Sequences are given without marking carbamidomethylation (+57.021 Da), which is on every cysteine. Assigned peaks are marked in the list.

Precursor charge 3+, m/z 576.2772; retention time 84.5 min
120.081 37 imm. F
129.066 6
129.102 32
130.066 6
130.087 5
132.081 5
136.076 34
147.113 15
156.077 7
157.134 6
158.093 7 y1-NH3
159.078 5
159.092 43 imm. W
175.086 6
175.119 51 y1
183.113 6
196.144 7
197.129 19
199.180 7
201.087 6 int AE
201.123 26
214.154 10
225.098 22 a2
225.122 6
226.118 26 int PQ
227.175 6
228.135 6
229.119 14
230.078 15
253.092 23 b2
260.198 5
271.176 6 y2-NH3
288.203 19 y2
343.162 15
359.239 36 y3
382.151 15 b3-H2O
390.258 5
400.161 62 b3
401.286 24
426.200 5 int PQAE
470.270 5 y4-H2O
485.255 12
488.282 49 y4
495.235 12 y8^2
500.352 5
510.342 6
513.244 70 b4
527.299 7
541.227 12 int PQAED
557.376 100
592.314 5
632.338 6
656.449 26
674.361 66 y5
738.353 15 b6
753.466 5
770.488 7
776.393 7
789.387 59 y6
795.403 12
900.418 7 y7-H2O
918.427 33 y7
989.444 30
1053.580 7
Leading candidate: N(+0.98)HFIPQAEDWEALR
Match confidence: 99%
Competing matches: none found
Bond coverage: 11 of 13
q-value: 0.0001
From protein: Ribonucleoside-diphosphate reductase (nrdE, A0AAX1K5T3)
Residues: 549-562
Protein's organism: Streptococcus mutans
Measured neutral mass: 1725.810 Da

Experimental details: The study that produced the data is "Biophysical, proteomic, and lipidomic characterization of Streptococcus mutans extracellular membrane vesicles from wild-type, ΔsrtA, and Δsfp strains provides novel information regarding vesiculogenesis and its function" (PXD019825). Sampled organism(s): Streptococcus mutans serotype C. Experimental condition: material: cytoplasmic membrane; medium: Terleckyj defined medium; genotype: srtA deletion. For digestion, trypsin was used. Data acquired on Q Exactive HF.